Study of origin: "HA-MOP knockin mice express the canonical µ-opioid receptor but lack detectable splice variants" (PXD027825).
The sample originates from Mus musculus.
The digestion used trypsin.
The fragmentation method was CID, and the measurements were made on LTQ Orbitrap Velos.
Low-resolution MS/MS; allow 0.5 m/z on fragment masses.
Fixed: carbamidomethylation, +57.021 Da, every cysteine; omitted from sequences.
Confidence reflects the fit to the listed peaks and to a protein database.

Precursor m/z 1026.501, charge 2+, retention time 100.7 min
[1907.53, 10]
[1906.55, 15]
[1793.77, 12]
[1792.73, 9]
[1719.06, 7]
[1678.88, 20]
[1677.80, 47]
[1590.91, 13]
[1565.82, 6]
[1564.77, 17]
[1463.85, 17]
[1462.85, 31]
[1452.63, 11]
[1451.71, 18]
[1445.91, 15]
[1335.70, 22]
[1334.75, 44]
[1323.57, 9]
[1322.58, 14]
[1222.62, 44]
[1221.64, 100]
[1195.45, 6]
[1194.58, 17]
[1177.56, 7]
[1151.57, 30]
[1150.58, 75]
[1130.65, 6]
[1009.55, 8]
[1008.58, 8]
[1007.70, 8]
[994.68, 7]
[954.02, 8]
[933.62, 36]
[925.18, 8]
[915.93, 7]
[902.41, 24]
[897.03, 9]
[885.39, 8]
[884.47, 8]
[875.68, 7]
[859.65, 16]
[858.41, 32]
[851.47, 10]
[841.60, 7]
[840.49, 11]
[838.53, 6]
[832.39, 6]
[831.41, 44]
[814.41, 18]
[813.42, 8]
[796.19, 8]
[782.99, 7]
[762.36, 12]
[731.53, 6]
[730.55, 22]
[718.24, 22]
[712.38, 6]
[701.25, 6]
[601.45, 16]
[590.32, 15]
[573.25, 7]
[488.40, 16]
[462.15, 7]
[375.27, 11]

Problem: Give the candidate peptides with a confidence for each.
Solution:
1. DAM(ox)QQQLAEYQELLDIK, probability 0.99

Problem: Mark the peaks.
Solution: y3 = 375.27, b4 = 462.15, y4 = 488.40, b5-NH3 = 573.25, b5 = 590.32, y5 = 601.45, b6-NH3 = 701.25, y6-H2O = 712.38, b6 = 718.24, y6 = 730.55, y6 isotope = 731.53, y13++ = 796.19, b7-H2O = 813.42, b7-NH3 = 814.41, b7 = 831.41, b7 isotope = 832.39, y7-H2O = 840.49, y7 = 858.41, b8-H2O = 884.47, b8 = 902.41, y15++ = 933.62, y9 = 1150.58, y9 isotope = 1151.57, b10-NH3 = 1177.56, b10 = 1194.58, b10 isotope = 1195.45, y10 = 1221.64, y10 isotope = 1222.62, b11 = 1322.58, b11 isotope = 1323.57, y11 = 1334.75, y11 isotope = 1335.70, b12 = 1451.71, b12 isotope = 1452.63, y12 = 1462.85, y12 isotope = 1463.85, b13 = 1564.77, b13 isotope = 1565.82, y13 = 1590.91, b14 = 1677.80, b14 isotope = 1678.88, y14 = 1719.06, b15 = 1792.73, b15 isotope = 1793.77

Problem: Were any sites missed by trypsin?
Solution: Zero.